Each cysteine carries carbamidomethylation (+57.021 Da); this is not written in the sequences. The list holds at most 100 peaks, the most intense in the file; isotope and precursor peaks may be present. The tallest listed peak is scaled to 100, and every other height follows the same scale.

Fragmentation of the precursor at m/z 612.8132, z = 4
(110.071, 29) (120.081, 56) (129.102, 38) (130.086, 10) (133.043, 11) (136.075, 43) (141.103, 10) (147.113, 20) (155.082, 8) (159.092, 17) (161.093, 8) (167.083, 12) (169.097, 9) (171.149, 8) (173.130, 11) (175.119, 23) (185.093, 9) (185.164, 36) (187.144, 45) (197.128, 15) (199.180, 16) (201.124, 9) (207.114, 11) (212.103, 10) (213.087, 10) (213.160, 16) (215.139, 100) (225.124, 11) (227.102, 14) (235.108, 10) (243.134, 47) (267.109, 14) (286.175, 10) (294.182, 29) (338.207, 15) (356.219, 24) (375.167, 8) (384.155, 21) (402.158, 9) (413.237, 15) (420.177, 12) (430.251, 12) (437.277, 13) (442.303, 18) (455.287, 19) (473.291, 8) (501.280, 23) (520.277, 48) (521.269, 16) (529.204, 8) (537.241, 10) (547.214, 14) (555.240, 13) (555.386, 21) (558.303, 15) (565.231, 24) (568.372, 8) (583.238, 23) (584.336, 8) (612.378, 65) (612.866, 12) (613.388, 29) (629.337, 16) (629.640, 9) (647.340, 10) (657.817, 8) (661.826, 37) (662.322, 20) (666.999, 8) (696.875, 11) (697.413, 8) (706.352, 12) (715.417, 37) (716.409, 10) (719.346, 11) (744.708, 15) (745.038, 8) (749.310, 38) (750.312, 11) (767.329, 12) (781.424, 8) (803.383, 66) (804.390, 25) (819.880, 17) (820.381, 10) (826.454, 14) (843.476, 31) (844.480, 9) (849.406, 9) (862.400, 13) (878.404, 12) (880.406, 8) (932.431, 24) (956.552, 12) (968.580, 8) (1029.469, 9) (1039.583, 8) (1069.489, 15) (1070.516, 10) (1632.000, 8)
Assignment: ELLVIELSDNPGVHEPGEPEFK
Confidence in the match: almost certain, 99%
Not ruled out: none found
Mods: none
Formula: C110H170N26O37
Calculated mass: 2447.2220 Da
Share of listed intensity explained: 38%
Backbone bonds with an ion: 14 of 21
From protein: Carboxypeptidase E (CPE, P16870)
Protein positions: 87-108
Organism: Homo sapiens
Precursor neutral mass: 2447.224 Da
Order not fixed by the main ion series: E1-L2, S8-N10, P11-V13, G17-E18, P19-E20
Matched peaks: 110.071 -> imm(H), 120.081 -> imm(F), 129.102 -> y1-H2O, 130.086 -> y1-NH3, 147.113 -> y1, 215.139 -> a2, 225.124 -> b2-H2O, 243.134 -> b2, 294.182 -> y2, 338.207 -> b3-H2O, 356.219 -> b3, 437.277 -> b4-H2O, 455.287 -> b4, 520.277 -> y4, 568.372 -> b5, 661.826 -> y12(2+), 662.322 -> y12(2+) M+1, 697.413 -> b6, 706.352 -> y6, 803.383 -> y7, 804.390 -> y7 M+1, 819.880 -> y15(2+), 820.381 -> y15(2+) M+1, 932.431 -> y8, 1069.489 -> y9

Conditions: The sample was sourced from Homo sapiens. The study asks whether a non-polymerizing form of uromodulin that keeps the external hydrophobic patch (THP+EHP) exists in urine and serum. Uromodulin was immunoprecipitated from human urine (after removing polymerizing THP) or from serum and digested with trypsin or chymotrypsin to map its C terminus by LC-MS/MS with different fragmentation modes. The sample: material: urine; method: Orbitrap Exploris 480, FAIMS 3 compensation voltages, 180 min gradient. Proteolysis was carried out with trypsin. The data were collected using HCD fragmentation.